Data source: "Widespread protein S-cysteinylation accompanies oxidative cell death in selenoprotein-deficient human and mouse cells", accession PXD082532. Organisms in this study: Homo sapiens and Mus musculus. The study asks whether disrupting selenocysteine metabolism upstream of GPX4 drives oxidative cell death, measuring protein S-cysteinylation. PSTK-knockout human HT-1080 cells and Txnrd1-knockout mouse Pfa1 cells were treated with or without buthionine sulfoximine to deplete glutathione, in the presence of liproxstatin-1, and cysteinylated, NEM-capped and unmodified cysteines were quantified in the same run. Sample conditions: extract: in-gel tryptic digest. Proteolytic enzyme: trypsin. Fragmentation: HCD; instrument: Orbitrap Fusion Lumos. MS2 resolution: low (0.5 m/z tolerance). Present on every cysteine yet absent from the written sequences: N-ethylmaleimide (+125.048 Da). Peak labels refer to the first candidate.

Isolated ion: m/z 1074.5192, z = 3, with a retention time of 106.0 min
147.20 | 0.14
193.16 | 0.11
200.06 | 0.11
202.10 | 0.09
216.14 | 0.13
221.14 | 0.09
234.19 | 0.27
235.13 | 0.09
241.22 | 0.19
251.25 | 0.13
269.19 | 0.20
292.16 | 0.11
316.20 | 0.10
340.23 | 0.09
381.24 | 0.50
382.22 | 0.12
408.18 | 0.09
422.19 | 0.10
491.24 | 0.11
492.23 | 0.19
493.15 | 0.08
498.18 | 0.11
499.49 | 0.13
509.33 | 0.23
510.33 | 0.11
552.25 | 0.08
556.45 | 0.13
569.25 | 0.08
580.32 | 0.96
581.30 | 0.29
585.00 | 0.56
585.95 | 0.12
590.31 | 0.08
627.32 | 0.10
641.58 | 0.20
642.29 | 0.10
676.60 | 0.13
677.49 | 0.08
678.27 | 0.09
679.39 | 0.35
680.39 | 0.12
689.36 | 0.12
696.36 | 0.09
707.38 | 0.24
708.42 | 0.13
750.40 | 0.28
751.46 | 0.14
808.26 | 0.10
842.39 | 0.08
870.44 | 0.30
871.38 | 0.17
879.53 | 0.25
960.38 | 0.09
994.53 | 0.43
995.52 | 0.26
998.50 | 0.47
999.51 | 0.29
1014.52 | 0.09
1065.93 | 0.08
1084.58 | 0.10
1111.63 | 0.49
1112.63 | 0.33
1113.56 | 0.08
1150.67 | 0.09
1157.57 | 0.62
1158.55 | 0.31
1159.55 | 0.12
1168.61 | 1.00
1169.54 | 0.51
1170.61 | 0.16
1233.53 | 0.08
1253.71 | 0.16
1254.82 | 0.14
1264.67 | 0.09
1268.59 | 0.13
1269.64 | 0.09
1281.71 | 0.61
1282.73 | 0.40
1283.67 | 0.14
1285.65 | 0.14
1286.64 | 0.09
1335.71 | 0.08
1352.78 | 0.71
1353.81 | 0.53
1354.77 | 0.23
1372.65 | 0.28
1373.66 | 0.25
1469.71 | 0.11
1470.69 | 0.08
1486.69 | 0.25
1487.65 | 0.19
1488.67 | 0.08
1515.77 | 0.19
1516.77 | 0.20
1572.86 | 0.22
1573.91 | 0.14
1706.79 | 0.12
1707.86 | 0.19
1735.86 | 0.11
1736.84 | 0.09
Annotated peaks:
mz,ion
1168.61,b10+
580.32,y5+
1352.78,b12+
1157.57,y10+
1281.71,b11+
585.00,b10++
1353.81,b12+ 13C
1169.54,b10+ 13C
381.24,y3+
1111.63,b9+
998.50,b8+
994.53,y9+
1282.73,b11+ 13C
679.39,y6+
1158.55,y10+ 13C
870.44,b7+
581.30,y5+ 13C
999.51,b8+ 13C
750.40,y7+
1372.65,y12+
234.19,y2+
995.52,y9+ 13C
879.53,y8+
1486.69,y13+
1373.66,y12+ 13C
707.38,b6+
509.33,y4+
1572.86,b14+
641.58,b11++
269.19,b2+
1516.77,b13+ 13C
241.22,a2+
1515.77,b13+
1487.65,y13+ 13C
492.23,y4-NH3+
871.38,b7+ 13C
1253.71,a11+
1573.91,b14+ 13C
751.46,y7+ 13C
147.20,y1+
1285.65,y11+
556.45,b9++
708.42,b6+ 13C
1268.59,y11-NH3+
216.14,y2-H2O+
382.22,y3+ 13C
680.39,y6+ 13C
689.36,b6-H2O+
1706.79,y15+
491.24,y4-H2O+
1469.71,y13-NH3+
1735.86,b15+
1150.67,b10-H2O+
1269.64,y11-NH3+ 13C
1264.67,b11-NH3+
1736.84,b15+ 13C
1286.64,y11+ 13C
340.23,b3+
1335.71,b12-NH3+
493.15,y4-NH3+ 13C
1470.69,y13-NH3+ 13C
Sequence: [Acetyl]-LLAETHYQLGLAYGYNSQYDEAVAQFSK, 0.25